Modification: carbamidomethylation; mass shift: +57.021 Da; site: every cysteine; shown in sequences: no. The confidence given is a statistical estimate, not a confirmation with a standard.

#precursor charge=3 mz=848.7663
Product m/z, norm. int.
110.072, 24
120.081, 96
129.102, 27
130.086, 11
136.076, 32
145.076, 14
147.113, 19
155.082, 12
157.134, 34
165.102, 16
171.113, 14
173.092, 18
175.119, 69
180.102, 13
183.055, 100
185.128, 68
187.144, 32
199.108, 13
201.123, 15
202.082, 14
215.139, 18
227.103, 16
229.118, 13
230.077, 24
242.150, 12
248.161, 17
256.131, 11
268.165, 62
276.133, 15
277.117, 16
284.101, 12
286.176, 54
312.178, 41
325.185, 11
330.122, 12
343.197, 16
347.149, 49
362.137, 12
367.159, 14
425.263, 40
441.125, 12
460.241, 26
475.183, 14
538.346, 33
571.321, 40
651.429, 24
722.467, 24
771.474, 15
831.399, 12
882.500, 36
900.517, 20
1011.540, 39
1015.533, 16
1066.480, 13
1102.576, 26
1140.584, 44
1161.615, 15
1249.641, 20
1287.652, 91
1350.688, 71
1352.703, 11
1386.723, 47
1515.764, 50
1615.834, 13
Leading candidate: IATLGPTEM[+15.9949]VEVFEECALLLHR (confidence 0.99)
PTMs: oxidation on M9 | Formula: C112H182N28O35S2 | Precursor mass error: +0.3 ppm | Organism: Spodoptera frugiperda | Measured neutral mass: 2543.277 Da
Peaks accounted for: 110.072 immonium H; 120.081 immonium F; 155.082 internal-GP; 157.134 a2; 171.113 internal-LG; 173.092 internal-AT; 175.119 y1; 185.128 b2; 187.144 internal-TL-CO; 199.108 internal-PT; 201.123 internal-VE-CO; 215.139 internal-TL; 229.118 internal-VE; 256.131 internal-GPT; 268.165 b3-H2O; 277.117 internal-FE; 286.176 b3; 312.178 y2; 343.197 internal-ATLG; 425.263 y3; 475.183 internal-PTEM[+15.9949]; 538.346 y4; 651.429 y5; 722.467 y6; 882.500 y7; 1011.540 y8; 1140.584 y9; 1287.652 y10; 1386.723 y11; 1515.764 y12

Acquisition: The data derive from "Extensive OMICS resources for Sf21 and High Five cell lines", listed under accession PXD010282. Species in the dataset: Spodoptera frugiperda and Trichoplusia ni. Sample conditions: strain: Sf21; material: cells; extract: tryptic peptides, high pH reversed-phase prefractionated; method: MaxQuant Andromeda peak list, HCD FTMS. Protein digestion was performed with trypsin. Charge deconvolution was applied to those fragments whose charge was readable.